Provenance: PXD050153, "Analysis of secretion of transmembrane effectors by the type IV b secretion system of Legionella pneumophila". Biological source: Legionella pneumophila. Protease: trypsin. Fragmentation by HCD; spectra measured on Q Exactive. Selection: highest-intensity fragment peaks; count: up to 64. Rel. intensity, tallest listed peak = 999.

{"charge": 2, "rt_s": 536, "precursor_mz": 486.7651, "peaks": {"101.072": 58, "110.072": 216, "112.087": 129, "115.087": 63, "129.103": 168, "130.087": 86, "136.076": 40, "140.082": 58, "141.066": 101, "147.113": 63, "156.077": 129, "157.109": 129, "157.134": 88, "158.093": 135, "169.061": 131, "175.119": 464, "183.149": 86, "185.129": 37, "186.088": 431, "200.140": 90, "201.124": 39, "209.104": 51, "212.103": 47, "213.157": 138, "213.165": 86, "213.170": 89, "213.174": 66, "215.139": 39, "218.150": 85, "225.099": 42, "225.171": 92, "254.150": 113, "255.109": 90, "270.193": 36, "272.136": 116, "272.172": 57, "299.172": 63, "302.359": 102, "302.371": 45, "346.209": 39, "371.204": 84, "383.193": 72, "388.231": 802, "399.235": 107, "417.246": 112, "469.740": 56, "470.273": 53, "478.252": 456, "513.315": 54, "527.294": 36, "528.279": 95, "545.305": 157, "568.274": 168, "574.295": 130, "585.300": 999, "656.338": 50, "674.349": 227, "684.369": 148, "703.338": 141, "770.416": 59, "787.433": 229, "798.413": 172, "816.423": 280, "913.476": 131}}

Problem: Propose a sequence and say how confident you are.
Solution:
* RIEADVNR | confident

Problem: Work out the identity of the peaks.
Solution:
* 112.087 = imm. R-NH3
* 157.109 = y1-H2O
* 158.093 = y1-NH3
* 175.119 = y1
* 270.193 = b2
* 272.136 = y2-NH3
* 371.204 = y3-NH3
* 388.231 = y3
* 399.235 = b3
* 470.273 = b4
* 478.252 = precursor-NH3(2+)
* 568.274 = b5-NH3
* 574.295 = y5
* 585.300 = b5
* 684.369 = b6
* 703.338 = y6
* 770.416 = a7
* 798.413 = b7
* 816.423 = y7

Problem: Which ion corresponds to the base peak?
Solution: m/z 585.300 is identified as b5, representing the first 5 residues (RIEAD), charge 1+.

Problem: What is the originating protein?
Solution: Major outer membrane protein (C3928_00135, A0A2S6F907), residues 154 to 161 (shared; other genes: 8).

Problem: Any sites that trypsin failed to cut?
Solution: Yes, 1: after R1.